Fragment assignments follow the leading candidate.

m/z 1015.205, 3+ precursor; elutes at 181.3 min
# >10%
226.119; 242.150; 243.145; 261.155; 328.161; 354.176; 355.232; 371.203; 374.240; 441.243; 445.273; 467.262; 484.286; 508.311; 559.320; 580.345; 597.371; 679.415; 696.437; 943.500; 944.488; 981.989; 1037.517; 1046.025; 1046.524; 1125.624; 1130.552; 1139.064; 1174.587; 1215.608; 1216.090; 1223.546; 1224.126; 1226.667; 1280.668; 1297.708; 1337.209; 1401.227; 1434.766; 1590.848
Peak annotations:
226.119	b2-NH3
242.150	internal QL
243.145	b2
261.155	y2
354.176	b3-NH3
355.232	internal QLL
371.203	b3
374.240	y3
445.273	y4
467.262	b4-NH3
484.286	b4
559.320	y5
580.345	b5-NH3
597.371	b5
679.415	b6-NH3
696.437	b6
981.989	y18++
1037.517	y19-NH3++
1046.025	y19++
1046.524	y19++ M+1
1125.624	y10
1130.552	y20-NH3++
1139.064	y20++
1174.587	y21++
1215.608	y22-NH3++
1224.126	y22++
1226.667	y11
1280.668	y23++
1297.708	y12
1337.209	y24++
1401.227	y25++
1434.766	y13
1590.848	y15
ID: (carb)-AKQLLVAWQDQEGVHATPENLINALNK (very strong)
Theoretical neutral mass: 3042.5887 Da; Intensity explained: 91%; Bonds covered: 17 of 26; From protein: THO complex subunit 1 (THOC1, Q96FV9); Residues: 613-639; Observed mass: 3042.593 Da

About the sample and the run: The analysed material came from Homo sapiens. Sample conditions: strain: LoVo. The protein sample was treated with trypsin for digestion. Fragmentation technique: HCD.